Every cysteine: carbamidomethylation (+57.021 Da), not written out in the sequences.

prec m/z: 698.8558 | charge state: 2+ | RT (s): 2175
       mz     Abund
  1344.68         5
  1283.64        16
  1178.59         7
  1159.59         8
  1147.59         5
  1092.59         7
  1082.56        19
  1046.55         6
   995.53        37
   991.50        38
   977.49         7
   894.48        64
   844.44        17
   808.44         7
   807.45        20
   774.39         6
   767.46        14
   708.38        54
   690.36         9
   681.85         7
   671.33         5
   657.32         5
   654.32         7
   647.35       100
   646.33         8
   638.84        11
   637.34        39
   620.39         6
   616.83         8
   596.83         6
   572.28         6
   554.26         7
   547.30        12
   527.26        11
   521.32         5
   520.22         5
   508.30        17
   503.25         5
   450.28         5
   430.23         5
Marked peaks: 508.30 y4 | 637.34 y5 | 708.38 y6 | 894.48 y8 | 995.53 y9 | 1082.56 y10 | 1283.64 y12 | 503.25 b5 | 690.36 y6-H2O | 1178.59 y11-H2O
What it could be: {"ISNSTSVAEVFSR": "confident"}
Termini: one end was not made by the enzyme; Order not fixed by the main ion series: S2-N3, S6-V7, V10-R13

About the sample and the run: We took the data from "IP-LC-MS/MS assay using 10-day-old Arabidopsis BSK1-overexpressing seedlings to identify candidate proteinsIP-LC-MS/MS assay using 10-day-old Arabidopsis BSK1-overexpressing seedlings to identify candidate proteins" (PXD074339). Species: Arabidopsis thaliana. Sample details: material: seedlings; time: 10 days; extract: anti-GFP immunoprecipitation. The protease used was trypsin. The fragmentation method was CID, and the measurements were made on timsTOF Pro.